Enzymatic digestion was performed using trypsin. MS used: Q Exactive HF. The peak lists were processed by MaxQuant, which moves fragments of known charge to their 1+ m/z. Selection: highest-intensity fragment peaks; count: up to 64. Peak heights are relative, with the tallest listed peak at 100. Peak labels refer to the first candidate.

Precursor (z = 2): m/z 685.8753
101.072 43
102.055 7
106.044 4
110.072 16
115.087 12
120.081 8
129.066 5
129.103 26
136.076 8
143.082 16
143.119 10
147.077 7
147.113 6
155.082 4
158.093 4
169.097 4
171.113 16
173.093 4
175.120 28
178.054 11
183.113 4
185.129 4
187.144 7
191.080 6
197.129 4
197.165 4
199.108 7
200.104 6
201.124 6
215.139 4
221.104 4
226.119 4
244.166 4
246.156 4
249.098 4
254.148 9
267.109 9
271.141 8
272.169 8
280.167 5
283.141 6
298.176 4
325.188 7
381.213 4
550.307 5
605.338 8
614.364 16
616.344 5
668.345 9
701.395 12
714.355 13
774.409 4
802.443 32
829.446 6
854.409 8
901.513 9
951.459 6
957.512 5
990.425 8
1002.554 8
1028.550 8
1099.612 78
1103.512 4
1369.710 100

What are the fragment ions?
y1+ 175.120
y2+ 246.156
y5+ 616.344
y7+ 829.446
y8+ 957.512
y9+ 1028.550
b2+ 171.113
y1-NH3+ 158.093
b3-H2O+ 254.148
b4-H2O+ 325.188
a2+ 143.119
a3+ 244.166
imm. Q 101.072
imm. E 102.055

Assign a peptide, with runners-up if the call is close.
- AVTAAQNVQEIAR (0.99)

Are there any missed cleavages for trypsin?
There are none.

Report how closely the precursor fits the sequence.
The calculated m/z equals 685.8730; accordingly, the error equals +3.4 ppm.

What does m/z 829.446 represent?
It is y7+ at m/z 829.446: the last 7 residues (NVQEIAR), charge 1+.

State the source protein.
Methyl-accepting transducer domain-containing protein (SRIMR7_41295, A0ABY3ZJK4), residues 536 to 548.